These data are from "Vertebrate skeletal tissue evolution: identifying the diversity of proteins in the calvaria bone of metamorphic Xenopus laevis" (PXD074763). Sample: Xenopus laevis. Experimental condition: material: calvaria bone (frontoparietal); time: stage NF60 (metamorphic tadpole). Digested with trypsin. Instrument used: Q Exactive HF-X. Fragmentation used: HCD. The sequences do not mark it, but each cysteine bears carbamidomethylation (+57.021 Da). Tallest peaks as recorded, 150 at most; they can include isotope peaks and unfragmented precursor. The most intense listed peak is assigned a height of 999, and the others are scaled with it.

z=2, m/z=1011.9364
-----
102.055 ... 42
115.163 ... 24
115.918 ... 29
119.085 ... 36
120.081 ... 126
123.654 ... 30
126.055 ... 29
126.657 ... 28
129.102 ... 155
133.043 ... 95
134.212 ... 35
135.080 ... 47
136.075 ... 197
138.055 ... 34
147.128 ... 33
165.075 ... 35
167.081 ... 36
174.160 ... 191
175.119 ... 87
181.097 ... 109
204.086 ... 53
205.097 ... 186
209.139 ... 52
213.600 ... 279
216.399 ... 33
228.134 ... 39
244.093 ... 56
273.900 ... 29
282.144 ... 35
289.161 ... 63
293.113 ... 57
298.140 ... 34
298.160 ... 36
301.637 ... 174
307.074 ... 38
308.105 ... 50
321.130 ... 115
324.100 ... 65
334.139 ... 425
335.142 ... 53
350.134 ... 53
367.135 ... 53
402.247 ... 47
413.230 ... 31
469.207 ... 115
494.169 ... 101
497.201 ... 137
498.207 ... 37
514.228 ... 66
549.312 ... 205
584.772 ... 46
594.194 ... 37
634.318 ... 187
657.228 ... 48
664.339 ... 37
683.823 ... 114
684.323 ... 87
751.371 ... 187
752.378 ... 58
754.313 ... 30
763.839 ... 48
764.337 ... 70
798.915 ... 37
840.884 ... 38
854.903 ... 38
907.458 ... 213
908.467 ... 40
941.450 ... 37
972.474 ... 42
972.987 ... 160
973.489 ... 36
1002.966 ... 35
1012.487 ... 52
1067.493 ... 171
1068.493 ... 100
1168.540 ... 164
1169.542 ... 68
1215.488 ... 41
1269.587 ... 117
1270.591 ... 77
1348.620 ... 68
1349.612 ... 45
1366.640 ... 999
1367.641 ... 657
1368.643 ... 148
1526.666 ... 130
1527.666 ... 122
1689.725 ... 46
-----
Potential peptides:
#1 FGEYCPTTCGVSDFLNR [99%]
Mods: only the fixed ones | Chemical formula: C87H127N23O29S2 | Monoisotopic mass: 2021.8611 Da | Mass error: -1.4 ppm | Matched intensity: 67% | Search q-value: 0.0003 | Protein's organism: Xenopus laevis
Annotated peaks: E immonium 102.055 | F immonium 120.081 | C(cam) immonium 133.043 | Y immonium 136.075 | y1 175.119 | b2 205.097 | internal LN 228.134 | y2 289.161 | internal EY 293.113 | internal YC 324.100 | b3 334.139 | b3 iso1 335.142 | internal GEY 350.134 | y3 402.247 | a4 469.207 | b4 497.201 | b4 iso1 498.207 | y4 549.312 | y10^2 584.772 | b5 657.228 | y5 664.339 | y12^2 683.823 | y12^2 iso1 684.323 | y6 751.371 | y6 iso1 752.378 | y13^2 763.839 | y13^2 iso1 764.337 | y8 907.458 | y8 iso1 908.467 | y9 1067.493 | y9 iso1 1068.493 | y10 1168.540 | y10 iso1 1169.542 | y11 1269.587 | y11 iso1 1270.591 | y12-18 1348.620 | y12-18 iso1 1349.612 | y12 1366.640 | y12 iso1 1367.641 | y12 iso2 1368.643 | y13 1526.666 | y13 iso1 1527.666 | y14 1689.725